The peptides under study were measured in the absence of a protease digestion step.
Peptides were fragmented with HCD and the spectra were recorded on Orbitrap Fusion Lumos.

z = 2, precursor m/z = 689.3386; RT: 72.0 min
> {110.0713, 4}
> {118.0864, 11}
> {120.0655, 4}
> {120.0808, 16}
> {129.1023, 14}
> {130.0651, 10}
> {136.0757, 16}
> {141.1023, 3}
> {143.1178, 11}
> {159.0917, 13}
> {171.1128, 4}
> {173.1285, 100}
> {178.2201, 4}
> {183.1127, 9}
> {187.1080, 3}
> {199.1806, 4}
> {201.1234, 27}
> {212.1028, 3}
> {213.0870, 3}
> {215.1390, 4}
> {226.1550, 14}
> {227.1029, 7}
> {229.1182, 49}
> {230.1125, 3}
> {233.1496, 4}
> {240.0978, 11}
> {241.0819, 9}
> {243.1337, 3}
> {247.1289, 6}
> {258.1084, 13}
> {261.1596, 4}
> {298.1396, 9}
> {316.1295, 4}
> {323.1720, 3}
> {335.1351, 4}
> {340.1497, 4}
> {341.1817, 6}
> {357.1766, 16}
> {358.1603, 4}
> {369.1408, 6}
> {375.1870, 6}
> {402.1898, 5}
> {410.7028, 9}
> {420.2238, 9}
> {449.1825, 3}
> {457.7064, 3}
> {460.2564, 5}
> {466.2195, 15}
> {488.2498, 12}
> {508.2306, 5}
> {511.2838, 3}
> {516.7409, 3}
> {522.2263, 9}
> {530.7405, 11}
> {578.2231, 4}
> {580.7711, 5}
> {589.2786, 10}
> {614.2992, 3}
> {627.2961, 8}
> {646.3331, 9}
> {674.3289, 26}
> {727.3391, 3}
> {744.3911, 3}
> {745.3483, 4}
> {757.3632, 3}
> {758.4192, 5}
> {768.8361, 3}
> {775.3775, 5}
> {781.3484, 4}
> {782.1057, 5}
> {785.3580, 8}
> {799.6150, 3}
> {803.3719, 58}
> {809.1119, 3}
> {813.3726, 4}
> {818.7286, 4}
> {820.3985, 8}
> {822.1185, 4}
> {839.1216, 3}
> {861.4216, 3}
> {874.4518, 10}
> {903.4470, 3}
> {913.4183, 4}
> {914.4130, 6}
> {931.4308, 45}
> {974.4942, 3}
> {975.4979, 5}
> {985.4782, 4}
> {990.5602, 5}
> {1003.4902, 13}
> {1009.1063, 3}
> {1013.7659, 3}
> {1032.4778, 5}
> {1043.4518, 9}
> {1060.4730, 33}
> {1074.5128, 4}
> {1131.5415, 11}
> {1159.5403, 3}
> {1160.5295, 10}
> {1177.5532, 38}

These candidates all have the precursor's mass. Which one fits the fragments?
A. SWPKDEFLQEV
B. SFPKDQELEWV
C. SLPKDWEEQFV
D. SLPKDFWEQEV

Answer: D
The number of matched b and y ions is 6 for A, 3 for B, 5 for C and 9 for D.

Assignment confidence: 99%
Annotated peaks: 173.1285 (a2); 803.3719 (internal PKDFWE); 229.1182 (y2-H2O); 1177.5532 (y9); 201.1234 (b2); 674.3289 (internal PKDFW); 120.0808 (imm(F)); 357.1766 (y3-H2O); 159.0917 (imm(W)); 1003.4902 (b8); 488.2498 (internal PKDF); 118.0864 (y1); 1131.5415 (b9); 1160.5295 (y9-NH3); 874.4518 (b7); 589.2786 (y9++); 183.1127 (b2-H2O); 247.1289 (y2); 341.1817 (internal PKD); 375.1870 (y3); 975.4979 (a8); 580.7711 (y9-NH3++); 578.2231 (internal DFWE); 358.1603 (y3-NH3); 985.4782 (b8-H2O); 1159.5403 (y9-H2O); 449.1825 (internal DFW)